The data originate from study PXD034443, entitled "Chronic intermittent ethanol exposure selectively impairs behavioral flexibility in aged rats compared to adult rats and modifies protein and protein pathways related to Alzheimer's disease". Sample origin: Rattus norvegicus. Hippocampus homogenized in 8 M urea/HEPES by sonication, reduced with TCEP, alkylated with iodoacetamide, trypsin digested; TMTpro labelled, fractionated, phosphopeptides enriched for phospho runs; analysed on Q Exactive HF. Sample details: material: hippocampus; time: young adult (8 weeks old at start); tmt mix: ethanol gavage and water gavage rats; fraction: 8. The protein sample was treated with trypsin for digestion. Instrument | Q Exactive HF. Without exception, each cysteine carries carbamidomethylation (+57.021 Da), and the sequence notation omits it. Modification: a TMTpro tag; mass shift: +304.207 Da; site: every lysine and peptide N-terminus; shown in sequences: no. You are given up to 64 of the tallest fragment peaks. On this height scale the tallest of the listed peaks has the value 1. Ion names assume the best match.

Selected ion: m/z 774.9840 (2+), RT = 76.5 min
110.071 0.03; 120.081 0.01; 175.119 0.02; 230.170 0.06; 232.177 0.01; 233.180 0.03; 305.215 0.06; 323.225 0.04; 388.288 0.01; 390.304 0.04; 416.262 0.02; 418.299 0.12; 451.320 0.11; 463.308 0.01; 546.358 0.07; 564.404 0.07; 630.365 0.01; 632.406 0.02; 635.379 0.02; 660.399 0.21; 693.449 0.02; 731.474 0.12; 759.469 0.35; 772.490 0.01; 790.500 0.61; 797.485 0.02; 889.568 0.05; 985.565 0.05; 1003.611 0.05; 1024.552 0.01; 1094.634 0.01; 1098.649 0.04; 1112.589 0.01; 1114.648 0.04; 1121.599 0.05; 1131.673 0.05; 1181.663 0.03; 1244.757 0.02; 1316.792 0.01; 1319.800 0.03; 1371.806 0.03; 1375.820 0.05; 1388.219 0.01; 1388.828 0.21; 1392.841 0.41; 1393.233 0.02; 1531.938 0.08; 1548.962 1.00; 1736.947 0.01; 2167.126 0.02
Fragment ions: 451.32 -> y1 +K, 564.40 -> y2 +L, 693.45 -> y3 +E, 790.50 -> y4 +P, 889.57 -> y5 +V, 1003.61 -> y6 +N, 1131.67 -> y7 +Q, 418.30 -> b1 +L, 546.36 -> b2 +Q, 660.40 -> b3 +N, 759.47 -> b4 +V, 985.57 -> b6 +PE, 1098.65 -> b7 +L, 772.49 -> y4-H2O, 1114.65 -> y7-NH3, 390.30 -> a1, 632.41 -> a3, 731.47 -> a4, 1548.96 -> p, 305.22 -> intact tag
Top hit: LQNVPELK
ID confidence: very strong, 99%
Chemical formula: C58[13C]14H123N13[15N]4O19; Calculated monoisotopic mass: 1547.9532 Da; Precursor error: +0.1 ppm; Matched intensity: 70%; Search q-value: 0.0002; Organism: Rattus norvegicus